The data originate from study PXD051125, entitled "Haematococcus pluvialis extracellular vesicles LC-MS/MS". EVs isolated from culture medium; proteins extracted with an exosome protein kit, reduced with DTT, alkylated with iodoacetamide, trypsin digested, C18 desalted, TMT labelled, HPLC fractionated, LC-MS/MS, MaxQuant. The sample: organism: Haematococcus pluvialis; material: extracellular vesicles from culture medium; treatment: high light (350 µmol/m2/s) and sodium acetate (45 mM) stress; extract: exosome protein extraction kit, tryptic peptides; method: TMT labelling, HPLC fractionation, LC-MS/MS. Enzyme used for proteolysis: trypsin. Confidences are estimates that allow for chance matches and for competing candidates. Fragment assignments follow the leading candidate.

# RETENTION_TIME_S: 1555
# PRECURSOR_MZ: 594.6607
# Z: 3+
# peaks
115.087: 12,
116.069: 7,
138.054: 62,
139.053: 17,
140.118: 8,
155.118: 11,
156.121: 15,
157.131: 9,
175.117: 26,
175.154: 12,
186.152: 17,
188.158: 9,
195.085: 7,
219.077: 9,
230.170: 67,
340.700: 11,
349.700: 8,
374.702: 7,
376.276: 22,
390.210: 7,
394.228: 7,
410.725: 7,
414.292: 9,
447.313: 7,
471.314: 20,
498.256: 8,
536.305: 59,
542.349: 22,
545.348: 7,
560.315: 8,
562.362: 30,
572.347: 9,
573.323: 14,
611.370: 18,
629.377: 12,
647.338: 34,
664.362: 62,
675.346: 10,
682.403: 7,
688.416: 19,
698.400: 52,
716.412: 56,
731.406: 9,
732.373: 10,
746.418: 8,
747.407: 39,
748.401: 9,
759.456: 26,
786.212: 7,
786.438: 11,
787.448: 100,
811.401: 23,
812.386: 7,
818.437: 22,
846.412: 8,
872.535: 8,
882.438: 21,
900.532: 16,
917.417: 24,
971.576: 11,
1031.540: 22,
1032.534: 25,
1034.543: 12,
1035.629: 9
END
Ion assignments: y(1) 376.276, y(2) 536.305, y(3) 664.362, y(4) 811.401, y(5) 882.438, y(6)²⁺ 498.256, b(2) 414.292, b(3) 471.314, b(4) 542.349, b(5) 629.377, b(6) 716.412, b(7) 787.448, b(8) 900.532, b(9) 971.576, y(3)-NH3 647.338, y(5)-CH4SO 818.437, y(12)-H2O²⁺ 732.373, b(5)-H2O 611.370, b(6)-H2O 698.400, a(6) 688.416, a(7) 759.456, a(8) 872.535, p-CH4SO³⁺ 573.323, internal AM(+15.99) 219.077, intact tag 230.170
Peptide candidates:
  (+229.16)-AIGASSAIAM(+15.99)QC(+57.02)K(+229.16) (high, 99%)
Modifications: a TMT 6/10/11-plex tag on the N-terminus, oxidation on M10, carbamidomethylation on C12 and a TMT 6/10/11-plex tag on K13
Molecular formula: C69[13C]8H134N18[15N]2O23S2
Error: +1.2 ppm
Matched intensity: 58%
Bond coverage: 11 of 12
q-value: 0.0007
Measured neutral mass: 1780.960 Da